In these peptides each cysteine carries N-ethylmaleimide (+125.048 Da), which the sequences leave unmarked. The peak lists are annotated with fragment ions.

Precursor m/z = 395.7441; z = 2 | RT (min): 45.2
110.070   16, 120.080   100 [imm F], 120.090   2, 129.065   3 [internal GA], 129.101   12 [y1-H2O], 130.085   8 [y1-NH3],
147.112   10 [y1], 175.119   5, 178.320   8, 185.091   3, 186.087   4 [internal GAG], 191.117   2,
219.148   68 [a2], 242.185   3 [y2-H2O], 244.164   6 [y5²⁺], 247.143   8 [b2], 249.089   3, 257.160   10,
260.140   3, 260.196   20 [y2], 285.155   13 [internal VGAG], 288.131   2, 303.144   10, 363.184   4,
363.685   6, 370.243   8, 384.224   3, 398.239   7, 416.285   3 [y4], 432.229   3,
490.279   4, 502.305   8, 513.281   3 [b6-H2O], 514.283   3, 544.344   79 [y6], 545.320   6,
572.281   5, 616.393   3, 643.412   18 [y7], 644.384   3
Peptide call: FVGAGVLK
Assignment confidence: almost certain
Mods: none
Molecular formula: C38H63N9O9
Calculated mass: 789.4749 Da
Error: -1.6 ppm
Bond coverage: 6 of 7
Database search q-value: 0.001
Measured neutral mass: 789.474 Da
Order not fixed by the main ion series: G5-V6

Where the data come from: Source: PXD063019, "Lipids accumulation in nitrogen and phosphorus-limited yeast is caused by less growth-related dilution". Species listed for the study: Yarrowia lipolytica and Rhodotorula toruloides. Peptides were generated by digestion with trypsin. Acquired with HCD fragmentation.